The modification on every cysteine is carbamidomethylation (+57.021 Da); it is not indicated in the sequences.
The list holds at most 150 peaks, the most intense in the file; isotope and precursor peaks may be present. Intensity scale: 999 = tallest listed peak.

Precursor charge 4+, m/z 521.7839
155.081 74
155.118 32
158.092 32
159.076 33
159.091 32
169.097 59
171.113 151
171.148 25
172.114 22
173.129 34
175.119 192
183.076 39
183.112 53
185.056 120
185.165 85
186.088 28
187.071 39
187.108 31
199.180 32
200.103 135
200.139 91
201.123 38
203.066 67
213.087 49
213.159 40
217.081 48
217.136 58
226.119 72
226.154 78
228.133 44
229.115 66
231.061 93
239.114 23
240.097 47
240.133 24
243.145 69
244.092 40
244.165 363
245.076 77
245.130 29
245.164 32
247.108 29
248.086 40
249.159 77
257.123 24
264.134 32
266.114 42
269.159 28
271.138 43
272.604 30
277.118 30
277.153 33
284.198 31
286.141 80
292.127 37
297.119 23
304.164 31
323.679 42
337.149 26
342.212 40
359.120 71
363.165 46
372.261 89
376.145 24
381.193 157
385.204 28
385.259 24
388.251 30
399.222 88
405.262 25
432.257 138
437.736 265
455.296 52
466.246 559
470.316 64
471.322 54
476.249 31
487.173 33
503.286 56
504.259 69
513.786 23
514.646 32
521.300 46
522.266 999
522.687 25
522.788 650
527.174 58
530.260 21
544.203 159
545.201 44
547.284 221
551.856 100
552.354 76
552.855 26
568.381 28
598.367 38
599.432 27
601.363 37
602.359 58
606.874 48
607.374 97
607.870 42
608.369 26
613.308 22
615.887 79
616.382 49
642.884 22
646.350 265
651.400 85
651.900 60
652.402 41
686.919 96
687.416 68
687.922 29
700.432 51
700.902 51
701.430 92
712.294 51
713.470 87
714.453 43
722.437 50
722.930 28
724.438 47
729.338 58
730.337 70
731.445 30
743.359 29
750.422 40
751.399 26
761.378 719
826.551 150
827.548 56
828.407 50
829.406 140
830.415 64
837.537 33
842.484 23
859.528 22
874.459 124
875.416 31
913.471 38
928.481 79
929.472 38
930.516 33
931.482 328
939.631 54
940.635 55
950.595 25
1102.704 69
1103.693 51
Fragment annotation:
244.165  y2
372.261  y3
599.432  y5
713.470  y6
826.551  y7
939.631  y8
470.316  y8^2
1102.704  y9
551.856  y9^2
615.887  y10^2
651.400  y11^2
686.919  y12^2
722.437  y13^2
432.257  y16^4
231.061  b2
359.120  b3
487.173  b4
544.203  b5
712.294  b7
226.154  y2-18
405.262  y7-17^2
607.374  y10-17^2
642.884  y11-17^2
527.174  b5-17
203.066  a2
226.119  internal GPA
240.133  internal PAA
271.138  internal AAQ
342.212  internal NKV
363.165  internal AQY
455.296  internal INKV
476.249  internal AQYI
552.354  y9^2 M+1
552.855  y9^2 M+2
651.900  y11^2 M+1
652.402  y11^2 M+2
687.416  y12^2 M+1
687.922  y12^2 M+2
827.548  y7 M+1
940.635  y8 M+1
Sequence: DDQQGPAAAQYIINKVKPK (prob. 99%)
Modifications: none
Cleavages seen: 15 of 18
Source protein: Leucine/isoleucine/valine transporter subunit, periplasmic-binding component of ABC superfamily (livK1, Q1LKG9)
Location: 150-168
Protein's organism: Cupriavidus metallidurans
Neutral mass: 2083.106 Da

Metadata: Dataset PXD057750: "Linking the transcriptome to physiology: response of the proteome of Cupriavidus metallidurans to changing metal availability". Sample organism: Cupriavidus metallidurans CH34. Digestion: trypsin. The peptide ions were fragmented by HCD; the mass spectrometer was Orbitrap Exploris 480.